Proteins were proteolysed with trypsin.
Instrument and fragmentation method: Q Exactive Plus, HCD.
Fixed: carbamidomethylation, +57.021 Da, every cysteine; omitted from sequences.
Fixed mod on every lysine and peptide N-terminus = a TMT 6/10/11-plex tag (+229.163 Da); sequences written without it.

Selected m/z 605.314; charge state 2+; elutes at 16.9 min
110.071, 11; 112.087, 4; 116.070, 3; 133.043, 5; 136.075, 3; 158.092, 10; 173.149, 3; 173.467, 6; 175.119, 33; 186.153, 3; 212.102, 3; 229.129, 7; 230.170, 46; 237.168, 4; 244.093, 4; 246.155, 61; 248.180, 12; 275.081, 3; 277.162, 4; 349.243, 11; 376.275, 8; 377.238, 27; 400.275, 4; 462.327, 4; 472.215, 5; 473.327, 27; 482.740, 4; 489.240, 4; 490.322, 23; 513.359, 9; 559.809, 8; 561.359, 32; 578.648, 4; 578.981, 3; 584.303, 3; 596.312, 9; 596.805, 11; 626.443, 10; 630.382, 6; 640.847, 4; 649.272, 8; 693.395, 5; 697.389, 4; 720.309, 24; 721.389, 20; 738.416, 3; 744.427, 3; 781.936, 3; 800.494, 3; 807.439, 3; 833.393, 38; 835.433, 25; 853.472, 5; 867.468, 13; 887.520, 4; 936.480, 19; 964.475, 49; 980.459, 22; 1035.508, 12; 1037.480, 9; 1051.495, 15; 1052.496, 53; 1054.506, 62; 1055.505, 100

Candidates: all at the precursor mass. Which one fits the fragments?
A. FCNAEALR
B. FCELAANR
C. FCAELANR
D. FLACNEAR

Answer: D
Count of matched b and y ions: 4 for A, 4 for B, 4 for C and 13 for D.

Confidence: 99%
Fragment annotation:
175.119 → y1
246.155 → y2
489.240 → y4
649.272 → y5
720.309 → y6
833.393 → y7
377.238 → b1
490.322 → b2
561.359 → b3
721.389 → b4
835.433 → b5
964.475 → b6
1035.508 → b7
158.092 → y1-NH3
229.129 → y2-NH3
472.215 → y4-NH3
349.243 → a1
462.327 → a2
693.395 → a4
807.439 → a5
936.480 → a6
596.312 → p-H2O 2+
596.805 → p-NH3 2+
244.093 → int(NE)
275.081 → int(CN)
112.087 → R-NH3 immonium
133.043 → C(cam) immonium
230.170 → whole tag